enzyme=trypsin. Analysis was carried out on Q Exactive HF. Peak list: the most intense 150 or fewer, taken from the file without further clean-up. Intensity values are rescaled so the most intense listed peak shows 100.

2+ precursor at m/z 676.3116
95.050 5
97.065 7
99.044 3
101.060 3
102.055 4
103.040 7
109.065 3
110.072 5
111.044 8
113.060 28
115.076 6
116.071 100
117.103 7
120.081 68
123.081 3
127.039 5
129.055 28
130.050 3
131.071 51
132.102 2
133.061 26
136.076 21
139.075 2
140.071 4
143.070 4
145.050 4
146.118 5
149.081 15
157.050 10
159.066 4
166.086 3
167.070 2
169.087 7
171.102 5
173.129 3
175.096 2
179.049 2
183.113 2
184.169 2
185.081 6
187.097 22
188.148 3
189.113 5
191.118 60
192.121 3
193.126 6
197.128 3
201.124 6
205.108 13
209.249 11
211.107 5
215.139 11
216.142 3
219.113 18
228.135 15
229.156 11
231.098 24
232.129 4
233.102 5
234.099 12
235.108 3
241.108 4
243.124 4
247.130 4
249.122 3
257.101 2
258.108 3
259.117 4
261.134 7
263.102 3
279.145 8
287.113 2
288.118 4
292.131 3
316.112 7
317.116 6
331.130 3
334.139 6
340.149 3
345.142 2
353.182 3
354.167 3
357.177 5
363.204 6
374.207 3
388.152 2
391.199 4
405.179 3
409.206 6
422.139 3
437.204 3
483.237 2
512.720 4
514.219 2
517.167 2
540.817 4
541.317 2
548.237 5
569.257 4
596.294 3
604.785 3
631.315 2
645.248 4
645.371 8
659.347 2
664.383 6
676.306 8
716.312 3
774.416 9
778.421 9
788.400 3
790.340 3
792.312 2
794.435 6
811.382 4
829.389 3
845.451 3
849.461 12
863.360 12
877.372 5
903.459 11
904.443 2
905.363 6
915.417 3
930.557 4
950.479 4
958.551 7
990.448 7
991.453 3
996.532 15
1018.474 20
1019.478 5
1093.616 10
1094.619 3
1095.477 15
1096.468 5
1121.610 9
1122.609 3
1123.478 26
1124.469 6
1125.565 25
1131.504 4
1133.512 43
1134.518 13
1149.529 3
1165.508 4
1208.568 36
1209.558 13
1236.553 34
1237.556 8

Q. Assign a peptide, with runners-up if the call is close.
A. AFDDEERPYLP 0.99

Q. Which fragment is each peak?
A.
102.055  imm E
116.071  y1
120.081  imm F
136.076  imm Y
191.118  a2
192.121  a2 13C
219.113  b2
229.156  y2
334.139  b3
374.207  y3-H2O
645.371  y5
774.416  y6
863.360  b7
903.459  y7
1018.474  y8
1019.478  y8 13C
1095.477  a9
1123.478  b9
1133.512  y9
1134.518  y9 13C
1208.568  a10
1236.553  b10
1237.556  b10 13C